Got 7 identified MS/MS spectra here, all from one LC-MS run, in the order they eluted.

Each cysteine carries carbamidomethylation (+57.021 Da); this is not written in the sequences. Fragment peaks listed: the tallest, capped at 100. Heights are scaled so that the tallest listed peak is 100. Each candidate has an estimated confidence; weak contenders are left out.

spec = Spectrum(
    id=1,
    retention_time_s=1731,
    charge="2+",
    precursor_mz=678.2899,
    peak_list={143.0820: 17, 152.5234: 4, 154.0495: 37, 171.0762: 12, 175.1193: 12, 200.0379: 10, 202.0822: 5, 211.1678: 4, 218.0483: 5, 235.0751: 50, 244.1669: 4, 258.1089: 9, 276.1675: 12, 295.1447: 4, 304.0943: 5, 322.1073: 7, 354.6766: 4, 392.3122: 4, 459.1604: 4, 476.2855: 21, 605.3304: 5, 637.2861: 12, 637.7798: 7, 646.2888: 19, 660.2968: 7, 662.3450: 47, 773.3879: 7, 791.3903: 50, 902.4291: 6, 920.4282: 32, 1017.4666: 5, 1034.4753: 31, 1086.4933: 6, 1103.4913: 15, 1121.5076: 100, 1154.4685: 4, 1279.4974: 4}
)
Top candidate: SM[+15.9949]SNEEGESLTR
Estimated confidence: 99%
Mass error: -1.3 ppm
Taxon: Ramazzottius varieornatus
Order not shown by the fragments: S1-M2, S9-L10
Peak identities:
171.0762 → b2-CH4SO
175.1193 → y1
202.0822 → internal SN
235.0751 → b2
258.1089 → b3-CH4SO
276.1675 → y2
304.0943 → b3-H2O
322.1073 → b3
476.2855 → y4
605.3304 → y5
646.2888 → precursor-CH4SO++
662.3450 → y6
791.3903 → y7
902.4291 → y8-H2O
920.4282 → y8
1034.4753 → y9
1103.4913 → y10-H2O
1121.5076 → y10

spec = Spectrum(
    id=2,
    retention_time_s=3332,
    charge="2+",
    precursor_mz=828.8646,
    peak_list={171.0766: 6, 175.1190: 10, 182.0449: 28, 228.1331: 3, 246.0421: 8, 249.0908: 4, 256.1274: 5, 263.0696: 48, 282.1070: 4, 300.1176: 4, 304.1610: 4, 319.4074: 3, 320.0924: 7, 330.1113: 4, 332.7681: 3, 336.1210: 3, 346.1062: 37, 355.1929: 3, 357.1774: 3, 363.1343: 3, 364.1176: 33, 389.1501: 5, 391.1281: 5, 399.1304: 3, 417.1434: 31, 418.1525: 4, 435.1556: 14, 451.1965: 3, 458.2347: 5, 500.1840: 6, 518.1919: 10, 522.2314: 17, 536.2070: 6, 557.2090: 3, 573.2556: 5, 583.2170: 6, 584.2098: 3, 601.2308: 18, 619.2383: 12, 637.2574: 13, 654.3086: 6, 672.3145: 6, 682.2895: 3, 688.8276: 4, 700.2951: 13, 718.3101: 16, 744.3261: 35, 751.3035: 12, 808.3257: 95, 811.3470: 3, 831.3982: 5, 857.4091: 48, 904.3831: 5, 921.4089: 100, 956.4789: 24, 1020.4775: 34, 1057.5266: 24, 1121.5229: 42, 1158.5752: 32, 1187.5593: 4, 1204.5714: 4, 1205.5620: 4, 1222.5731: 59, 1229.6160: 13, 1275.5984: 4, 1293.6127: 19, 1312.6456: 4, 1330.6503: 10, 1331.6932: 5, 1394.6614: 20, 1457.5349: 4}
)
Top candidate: DM[+15.9949]TATTVLGNDAM[+15.9949]ER
Estimated confidence: 99%
Mass error: +0.9 ppm
Taxon: Ramazzottius varieornatus
Order not shown by the fragments: D1-M2, T6-V7, N10-D11
Peak identities:
175.1190 → y1
249.0908 → internal M[+15.9949]T
263.0696 → b2
300.1176 → b3-CH4SO
304.1610 → y2
336.1210 → a3
346.1062 → b3-H2O
364.1176 → b3
417.1434 → b4-H2O
435.1556 → b4
451.1965 → y3
458.2347 → y4-CH4SO
518.1919 → b5-H2O
522.2314 → y4
536.2070 → b5
573.2556 → b6-CH4SO
619.2383 → b6-H2O
688.8276 → y13-H2O++
718.3101 → b7-H2O
744.3261 → y7-CH4SO
751.3035 → y6
808.3257 → y7
831.3982 → b8-H2O
857.4091 → y8-CH4SO
904.3831 → y8-NH3
921.4089 → y8
956.4789 → y9-CH4SO
1057.5266 → y10-CH4SO
1121.5229 → y10
1158.5752 → y11-CH4SO
1204.5714 → y11-H2O
1222.5731 → y11
1229.6160 → y12-CH4SO
1275.5984 → y12-H2O
1293.6127 → y12
1394.6614 → y13

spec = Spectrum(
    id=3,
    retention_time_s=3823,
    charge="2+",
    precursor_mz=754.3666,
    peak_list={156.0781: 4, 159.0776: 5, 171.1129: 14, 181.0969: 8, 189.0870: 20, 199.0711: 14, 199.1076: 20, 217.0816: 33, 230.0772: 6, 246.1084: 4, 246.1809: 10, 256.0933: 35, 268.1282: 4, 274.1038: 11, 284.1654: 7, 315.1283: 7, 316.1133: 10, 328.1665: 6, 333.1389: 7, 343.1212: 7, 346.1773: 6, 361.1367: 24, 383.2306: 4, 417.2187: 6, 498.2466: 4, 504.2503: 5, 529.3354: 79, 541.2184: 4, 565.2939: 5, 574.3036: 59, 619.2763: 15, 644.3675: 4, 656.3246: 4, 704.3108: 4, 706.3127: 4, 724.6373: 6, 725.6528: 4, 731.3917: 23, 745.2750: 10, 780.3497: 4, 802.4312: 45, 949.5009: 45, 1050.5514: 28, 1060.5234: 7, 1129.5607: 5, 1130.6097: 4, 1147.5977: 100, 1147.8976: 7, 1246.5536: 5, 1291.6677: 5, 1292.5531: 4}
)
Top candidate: DTGSPTFASDPSVVK
Estimated confidence: 99%
Mass error: -1.0 ppm
Taxon: Ramazzottius varieornatus
Order not shown by the fragments: D1-T2, P11-V13, V14-K15
Peak identities:
159.0776 → internal TG
171.1129 → internal PT-CO
181.0969 → internal PT-H2O
189.0870 → a2
199.0711 → b2-H2O
199.1076 → internal PT
217.0816 → b2
246.1084 → a3
246.1809 → y2
256.0933 → b3-H2O
274.1038 → b3
328.1665 → internal PTF-H2O
333.1389 → a4
343.1212 → b4-H2O
346.1773 → internal PTF
361.1367 → b4
383.2306 → internal PSVV
529.3354 → y5
541.2184 → b6-H2O
565.2939 → y11-H2O++
574.3036 → y11++
619.2763 → internal PTFASD
644.3675 → y6
706.3127 → b7
731.3917 → y7
802.4312 → y8
949.5009 → y9
1050.5514 → y10
1147.5977 → y11
1291.6677 → y13

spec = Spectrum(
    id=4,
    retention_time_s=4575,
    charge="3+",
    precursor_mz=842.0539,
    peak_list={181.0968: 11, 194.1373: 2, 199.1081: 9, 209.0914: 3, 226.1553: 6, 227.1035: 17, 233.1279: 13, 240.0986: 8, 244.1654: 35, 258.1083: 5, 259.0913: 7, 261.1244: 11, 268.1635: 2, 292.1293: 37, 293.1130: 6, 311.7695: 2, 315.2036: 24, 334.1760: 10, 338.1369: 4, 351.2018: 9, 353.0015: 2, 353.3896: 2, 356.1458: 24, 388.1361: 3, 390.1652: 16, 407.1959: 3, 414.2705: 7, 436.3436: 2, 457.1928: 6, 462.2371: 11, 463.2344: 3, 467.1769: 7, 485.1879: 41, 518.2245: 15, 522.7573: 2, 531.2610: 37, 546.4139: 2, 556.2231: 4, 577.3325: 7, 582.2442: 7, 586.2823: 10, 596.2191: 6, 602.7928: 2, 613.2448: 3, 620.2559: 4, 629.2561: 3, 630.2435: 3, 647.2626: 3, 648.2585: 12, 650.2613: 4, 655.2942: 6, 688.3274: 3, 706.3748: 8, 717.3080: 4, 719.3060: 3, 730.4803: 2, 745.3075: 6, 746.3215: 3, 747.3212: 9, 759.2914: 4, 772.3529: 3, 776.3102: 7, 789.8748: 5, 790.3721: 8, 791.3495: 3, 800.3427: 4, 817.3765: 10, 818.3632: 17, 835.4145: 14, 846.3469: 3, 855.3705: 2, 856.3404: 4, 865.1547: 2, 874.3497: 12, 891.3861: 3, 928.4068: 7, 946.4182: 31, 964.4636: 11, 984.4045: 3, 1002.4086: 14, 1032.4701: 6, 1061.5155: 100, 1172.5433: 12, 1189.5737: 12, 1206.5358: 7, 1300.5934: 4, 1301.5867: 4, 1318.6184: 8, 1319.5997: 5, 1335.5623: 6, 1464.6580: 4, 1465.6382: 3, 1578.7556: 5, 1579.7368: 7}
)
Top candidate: AVYQPEEEPYEQPEEEYVAPK
Estimated confidence: 99%
Mass error: +2.7 ppm
Taxon: Ramazzottius varieornatus
Order not shown by the fragments: A1-Y3, P5-E6, P9-Y10, P20-K21
Peak identities:
199.1081 → internal PE-CO
209.0914 → internal PE-H2O
226.1553 → y2-H2O
227.1035 → internal PE
233.1279 → internal PY-CO
240.0986 → internal EQ-H2O
244.1654 → y2
258.1083 → internal EQ
259.0913 → internal EE
261.1244 → internal PY
268.1635 → internal VAP
292.1293 → internal YQ
293.1130 → internal YE
315.2036 → y3
334.1760 → b3
338.1369 → internal PEE-H2O
356.1458 → internal PEE
388.1361 → internal EEE
390.1652 → internal EPY
414.2705 → y4
462.2371 → b4
485.1879 → internal PEEE
518.2245 → internal YQPE
522.7573 → y9-NH3++
531.2610 → y9++
577.3325 → y5
582.2442 → internal PEEEP
586.2823 → y10-H2O++
688.3274 → b6
706.3748 → y6
745.3075 → internal PEEEPY
747.3212 → internal PEEEYV
789.8748 → y13++
790.3721 → y13++ M+1
800.3427 → b7-NH3
817.3765 → b7
835.4145 → y7
928.4068 → b8-H2O
946.4182 → b8
964.4636 → y8
1061.5155 → y9
1172.5433 → y10-NH3
1189.5737 → y10
1206.5358 → b10
1300.5934 → y11-H2O
1301.5867 → y11-NH3
1318.6184 → y11
1335.5623 → b11
1464.6580 → y12-NH3
1578.7556 → y13

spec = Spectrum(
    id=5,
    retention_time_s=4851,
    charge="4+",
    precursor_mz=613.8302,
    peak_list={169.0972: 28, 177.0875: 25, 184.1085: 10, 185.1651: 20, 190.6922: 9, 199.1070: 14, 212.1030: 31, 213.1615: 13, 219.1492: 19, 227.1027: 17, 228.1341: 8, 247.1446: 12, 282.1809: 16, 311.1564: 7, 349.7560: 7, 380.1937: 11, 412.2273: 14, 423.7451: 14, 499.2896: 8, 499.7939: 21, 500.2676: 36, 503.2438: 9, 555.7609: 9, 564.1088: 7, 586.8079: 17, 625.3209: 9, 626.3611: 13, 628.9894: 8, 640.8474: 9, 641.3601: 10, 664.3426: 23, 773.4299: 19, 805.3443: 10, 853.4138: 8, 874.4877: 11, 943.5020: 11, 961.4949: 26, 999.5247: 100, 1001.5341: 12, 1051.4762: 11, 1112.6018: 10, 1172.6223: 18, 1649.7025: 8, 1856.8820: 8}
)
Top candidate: LVEAHNPLSPNPAIPEFTLAGHK
Estimated confidence: 90%
Mass error: +0.3 ppm
Taxon: Ramazzottius varieornatus
Order not shown by the fragments: L1-V2, E3-N6, P7-L8, P10-N11, P12-A13, P15-E16, T18-L19, A20-K23
Peak identities:
169.0972 → internal PA
184.1085 → internal NP-CO
185.1651 → a2
199.1070 → internal PE-CO
212.1030 → internal NP
213.1615 → b2
227.1027 → internal PE
282.1809 → internal PAI
380.1937 → internal PNPA
412.2273 → y4
500.2676 → y9++
586.8079 → b11++
626.3611 → y6
640.8474 → y12++
664.3426 → b6
773.4299 → y7
874.4877 → b8
943.5020 → b9-H2O
961.4949 → b9
999.5247 → y9
1112.6018 → y10
1172.6223 → b11

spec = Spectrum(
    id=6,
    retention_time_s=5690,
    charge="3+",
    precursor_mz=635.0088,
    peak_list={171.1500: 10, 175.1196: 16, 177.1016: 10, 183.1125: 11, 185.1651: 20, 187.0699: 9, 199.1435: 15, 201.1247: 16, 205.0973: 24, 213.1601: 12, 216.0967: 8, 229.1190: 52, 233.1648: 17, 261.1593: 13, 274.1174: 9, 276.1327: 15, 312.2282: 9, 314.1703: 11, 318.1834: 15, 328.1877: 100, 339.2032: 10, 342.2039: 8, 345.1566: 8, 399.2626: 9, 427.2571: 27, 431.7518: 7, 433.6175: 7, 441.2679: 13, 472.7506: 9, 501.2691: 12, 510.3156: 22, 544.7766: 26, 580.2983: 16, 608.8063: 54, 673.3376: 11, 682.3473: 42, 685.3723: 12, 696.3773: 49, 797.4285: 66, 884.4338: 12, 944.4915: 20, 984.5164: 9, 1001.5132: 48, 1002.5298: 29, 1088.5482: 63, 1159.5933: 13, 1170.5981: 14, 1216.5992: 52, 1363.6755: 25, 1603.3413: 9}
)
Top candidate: LDVVIFGASGFTGEHVVR
Estimated confidence: 99%
Mass error: +2.4 ppm
Taxon: Ramazzottius varieornatus
Order not shown by the fragments: L1-D2, G13-E14, H15-V17
Peak identities:
171.1500 → internal VV-CO
175.1196 → y1
177.1016 → internal FG-CO
185.1651 → internal VI-CO
187.0699 → internal GE
199.1435 → internal VV
201.1247 → a2
205.0973 → internal FG
213.1601 → internal VI
216.0967 → internal GAS
229.1190 → b2
233.1648 → internal IF-CO
261.1593 → internal IF
276.1327 → internal FGA
312.2282 → internal VVI
314.1703 → internal DVV
318.1834 → internal IFG
328.1877 → b3
399.2626 → a4
427.2571 → b4
472.7506 → y8++
501.2691 → y9++
510.3156 → y4
544.7766 → y10++
580.2983 → y11++
608.8063 → y12++
673.3376 → y13-H2O++
682.3473 → y13++
696.3773 → y6
797.4285 → y7
944.4915 → y8
1001.5132 → y9
1088.5482 → y10
1159.5933 → y11
1216.5992 → y12
1363.6755 → y13

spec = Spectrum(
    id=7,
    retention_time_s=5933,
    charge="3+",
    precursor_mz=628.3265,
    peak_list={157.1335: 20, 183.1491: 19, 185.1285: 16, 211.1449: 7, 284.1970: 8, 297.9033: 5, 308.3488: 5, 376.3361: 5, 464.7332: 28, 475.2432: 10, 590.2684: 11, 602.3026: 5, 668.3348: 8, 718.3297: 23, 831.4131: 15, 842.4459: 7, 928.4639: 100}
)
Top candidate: AIVAEDSVGIPLQDWNR
Estimated confidence: 90%
Mass error: -0.4 ppm
Taxon: Ramazzottius varieornatus
Order not shown by the fragments: A1-I2, A4-I10, W15-R17
Peak identities:
157.1335 → a2
183.1491 → internal IP-CO
185.1285 → b2
211.1449 → internal IP
284.1970 → b3
464.7332 → y7++
475.2432 → y3
590.2684 → y4
718.3297 → y5
831.4131 → y6
928.4639 → y7

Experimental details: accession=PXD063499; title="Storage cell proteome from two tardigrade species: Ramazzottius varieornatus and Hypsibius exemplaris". Species listed for the study: Ramazzottius varieornatus and Hypsibius exemplaris. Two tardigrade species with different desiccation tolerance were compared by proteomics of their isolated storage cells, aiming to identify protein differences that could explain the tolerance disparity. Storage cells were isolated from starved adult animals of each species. Recorded for this sample: material: storage cells; treatment: starved 48 h. The protease used was trypsin. For these measurements the instrument was Orbitrap Exploris 480 and fragmentation was done by HCD.